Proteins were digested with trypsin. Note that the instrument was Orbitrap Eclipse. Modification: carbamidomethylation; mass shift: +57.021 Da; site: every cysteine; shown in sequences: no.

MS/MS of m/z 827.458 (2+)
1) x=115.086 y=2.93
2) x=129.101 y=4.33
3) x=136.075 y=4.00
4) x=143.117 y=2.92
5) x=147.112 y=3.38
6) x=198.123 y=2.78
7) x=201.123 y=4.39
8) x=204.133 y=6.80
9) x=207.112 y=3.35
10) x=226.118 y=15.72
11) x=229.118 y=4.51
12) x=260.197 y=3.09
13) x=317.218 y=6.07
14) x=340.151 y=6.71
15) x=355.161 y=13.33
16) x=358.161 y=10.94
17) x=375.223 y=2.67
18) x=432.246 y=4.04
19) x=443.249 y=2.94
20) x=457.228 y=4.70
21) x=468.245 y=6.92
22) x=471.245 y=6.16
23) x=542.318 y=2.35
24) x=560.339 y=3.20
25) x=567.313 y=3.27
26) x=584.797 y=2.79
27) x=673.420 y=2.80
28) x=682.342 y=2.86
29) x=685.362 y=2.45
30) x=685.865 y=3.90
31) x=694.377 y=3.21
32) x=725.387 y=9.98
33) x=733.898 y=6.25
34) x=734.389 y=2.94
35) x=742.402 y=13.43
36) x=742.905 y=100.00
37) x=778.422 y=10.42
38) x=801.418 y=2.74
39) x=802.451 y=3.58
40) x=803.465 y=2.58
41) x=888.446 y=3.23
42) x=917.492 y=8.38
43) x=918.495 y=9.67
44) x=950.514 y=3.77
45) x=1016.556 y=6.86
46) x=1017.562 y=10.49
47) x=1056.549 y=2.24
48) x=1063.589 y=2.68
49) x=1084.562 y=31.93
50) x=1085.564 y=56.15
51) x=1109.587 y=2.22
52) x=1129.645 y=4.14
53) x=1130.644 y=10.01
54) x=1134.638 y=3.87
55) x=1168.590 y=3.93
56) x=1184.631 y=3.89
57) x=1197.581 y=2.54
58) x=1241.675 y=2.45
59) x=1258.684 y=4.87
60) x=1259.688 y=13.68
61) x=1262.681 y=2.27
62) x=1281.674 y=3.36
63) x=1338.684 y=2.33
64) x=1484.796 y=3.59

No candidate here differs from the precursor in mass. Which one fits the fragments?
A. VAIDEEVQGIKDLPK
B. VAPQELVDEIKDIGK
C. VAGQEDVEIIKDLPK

Answer: B (VAPQELVDEIKDIGK). Matching b and y ions: 3 for A, 11 for B and 2 for C.

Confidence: 99%
Annotated peaks:
129.101  y1-H2O
143.117  a2
147.112  y1
204.133  y2
317.218  y3
432.246  y4
560.339  y5
673.420  y6
685.362  y12-NH3++
685.865  y12-NH3++ M+1
742.402  y13++
917.492  y8
918.495  y8 M+1
1016.556  y9
1129.645  y10
1258.684  y11